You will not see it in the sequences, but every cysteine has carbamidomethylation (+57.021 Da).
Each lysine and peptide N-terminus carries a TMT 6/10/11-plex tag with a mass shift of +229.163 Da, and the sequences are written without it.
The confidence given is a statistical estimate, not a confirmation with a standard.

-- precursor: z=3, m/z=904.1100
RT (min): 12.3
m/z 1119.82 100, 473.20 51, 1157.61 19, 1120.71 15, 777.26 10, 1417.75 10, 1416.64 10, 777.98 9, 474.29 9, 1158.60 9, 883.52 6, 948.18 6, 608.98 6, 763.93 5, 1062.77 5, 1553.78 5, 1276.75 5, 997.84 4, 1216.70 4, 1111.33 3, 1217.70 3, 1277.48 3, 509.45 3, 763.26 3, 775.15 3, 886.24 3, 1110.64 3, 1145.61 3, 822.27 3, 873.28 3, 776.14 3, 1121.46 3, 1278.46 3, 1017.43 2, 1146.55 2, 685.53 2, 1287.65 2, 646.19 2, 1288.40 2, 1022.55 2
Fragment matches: 473.20 y2; 1157.61 y8; 1017.43 b7; 1145.61 b8; 1216.70 b9; 1287.65 b10; 1416.64 b11; 1553.78 b12; 777.26 b12++; 883.52 b14++; 948.18 b15++; 1119.82 b18++; 1276.75 y9-H2O; 1110.64 b18-H2O++; 474.29 y2 13C; 1146.55 b8 13C; 1158.60 y8 13C; 1217.70 b9 13C; 1417.75 b11 13C
Candidate: EESAEELQAAEHPDEVEDPK
Estimated probability: 99%
Modified residues: only the fixed ones
Molecular formula: C109[13C]8H182N26[15N]2O45
Precursor error: +2.2 ppm
Explained intensity: 75%
Bond coverage: 9 of 19
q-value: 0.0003
Protein match: Small acidic protein (SMAP, O00193)
Protein positions: 145-164
Measured neutral mass: 2709.308 Da
Order not fixed by the main ion series: E1-L7, P13-D14, V16-D18, P19-K20

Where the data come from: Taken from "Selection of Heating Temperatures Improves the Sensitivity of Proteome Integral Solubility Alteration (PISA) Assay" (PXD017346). The sample was obtained from Homo sapiens. Protease: trypsin. Peptides were fragmented with CID and the spectra were recorded on Orbitrap Fusion. Low-resolution MS/MS; allow 0.5 m/z on fragment masses.